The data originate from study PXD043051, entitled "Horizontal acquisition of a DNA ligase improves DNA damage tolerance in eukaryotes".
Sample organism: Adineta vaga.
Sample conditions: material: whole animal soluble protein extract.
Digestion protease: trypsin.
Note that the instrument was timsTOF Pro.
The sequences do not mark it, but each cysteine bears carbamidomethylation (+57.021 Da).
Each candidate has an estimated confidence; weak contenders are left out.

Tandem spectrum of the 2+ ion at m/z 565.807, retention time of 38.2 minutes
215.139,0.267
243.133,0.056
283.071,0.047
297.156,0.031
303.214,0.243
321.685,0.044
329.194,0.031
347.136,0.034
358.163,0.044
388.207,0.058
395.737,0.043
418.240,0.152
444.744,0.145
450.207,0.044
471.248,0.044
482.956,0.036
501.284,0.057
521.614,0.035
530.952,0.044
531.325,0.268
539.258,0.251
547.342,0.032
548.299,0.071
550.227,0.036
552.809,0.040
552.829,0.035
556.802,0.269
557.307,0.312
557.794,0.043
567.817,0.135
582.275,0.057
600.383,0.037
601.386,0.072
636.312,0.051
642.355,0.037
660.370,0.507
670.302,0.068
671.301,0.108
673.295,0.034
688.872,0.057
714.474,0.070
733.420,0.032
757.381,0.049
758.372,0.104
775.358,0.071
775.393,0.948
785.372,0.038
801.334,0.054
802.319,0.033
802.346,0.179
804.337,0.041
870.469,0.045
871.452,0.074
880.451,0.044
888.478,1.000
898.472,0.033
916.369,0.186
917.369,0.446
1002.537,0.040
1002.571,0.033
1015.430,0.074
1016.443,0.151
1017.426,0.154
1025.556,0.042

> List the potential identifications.
1) EILDELDKR, 99%

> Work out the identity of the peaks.
y7+ (888.478); y6+ (775.393); y5+ (660.370); precursor-H2O++ 13C (557.307); precursor-H2O++ (556.802); y4+ (531.325); a2+ (215.139); y2+ (303.214); y3+ (418.240); y7++ (444.744); y6-NH3+ (758.372); y7-NH3+ (871.452); y6++ (388.207); y8++ (501.284); b5-H2O+ (582.275); b2+ (243.133); y6-H2O+ (757.381); y7-H2O+ (870.469); int(LDE) (358.163); b4+ (471.248); y5-H2O++ (321.685); y5-H2O+ (642.355)

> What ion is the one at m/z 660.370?
m/z 660.370: y5+, the last 5 residues (ELDKR), charge 1+.

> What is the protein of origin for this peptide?
Beta-galactosidase (OKA104_LOCUS14495, A0A813SFP0, Adineta steineri), residues 36 to 44 (not unique: other genes encoding it, 5).